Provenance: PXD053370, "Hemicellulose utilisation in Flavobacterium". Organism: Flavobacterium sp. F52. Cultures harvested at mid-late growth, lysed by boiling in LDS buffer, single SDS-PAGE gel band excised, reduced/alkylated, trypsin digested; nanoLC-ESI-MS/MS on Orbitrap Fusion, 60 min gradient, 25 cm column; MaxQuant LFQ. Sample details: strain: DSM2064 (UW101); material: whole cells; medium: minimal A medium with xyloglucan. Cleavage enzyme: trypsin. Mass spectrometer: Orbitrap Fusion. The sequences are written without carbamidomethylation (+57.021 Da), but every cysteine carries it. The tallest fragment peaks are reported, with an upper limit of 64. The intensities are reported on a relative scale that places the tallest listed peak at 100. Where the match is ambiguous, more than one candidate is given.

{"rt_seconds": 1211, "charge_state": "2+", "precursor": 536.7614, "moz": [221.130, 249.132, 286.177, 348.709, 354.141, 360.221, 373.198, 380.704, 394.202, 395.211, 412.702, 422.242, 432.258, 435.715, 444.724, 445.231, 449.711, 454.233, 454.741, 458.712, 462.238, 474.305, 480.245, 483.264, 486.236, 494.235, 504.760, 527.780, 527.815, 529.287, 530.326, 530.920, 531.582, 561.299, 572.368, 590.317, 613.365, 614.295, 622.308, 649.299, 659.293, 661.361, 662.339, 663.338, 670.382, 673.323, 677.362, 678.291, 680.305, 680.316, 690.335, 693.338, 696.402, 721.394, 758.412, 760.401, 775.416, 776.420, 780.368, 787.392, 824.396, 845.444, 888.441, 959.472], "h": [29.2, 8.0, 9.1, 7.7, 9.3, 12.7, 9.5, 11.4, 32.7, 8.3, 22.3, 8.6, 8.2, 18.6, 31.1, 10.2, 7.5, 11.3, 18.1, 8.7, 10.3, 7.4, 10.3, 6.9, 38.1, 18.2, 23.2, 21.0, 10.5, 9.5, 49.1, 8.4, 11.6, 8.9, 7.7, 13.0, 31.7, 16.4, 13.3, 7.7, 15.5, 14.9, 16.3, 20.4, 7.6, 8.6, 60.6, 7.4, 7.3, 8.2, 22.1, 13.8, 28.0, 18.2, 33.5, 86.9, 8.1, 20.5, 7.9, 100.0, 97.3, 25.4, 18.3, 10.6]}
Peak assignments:
360.221,y3+ +NVK
530.326,y5+ +GL
677.362,y6+ +M(ox)
824.396,y7+ +M(ox)
412.702,y7++
486.236,y8++ +F
613.365,y6-CH4SO+
760.401,y7-CH4SO+
380.704,y7-CH4SO++
454.233,y8-CH4SO++
649.299,b6-CH4SO+
221.130,a2+
504.760,precursor-CH4SO++
Call: TFM(ox)M(ox)GLNVK, probability 99%
Mods: oxidation on M3 and oxidation on M4; Chemical formula: C46H77N11O14S2; Intensity explained: 38%; Bond coverage: 5 of 8; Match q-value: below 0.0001; Order not shown by the fragments: G5-L6, N7-K9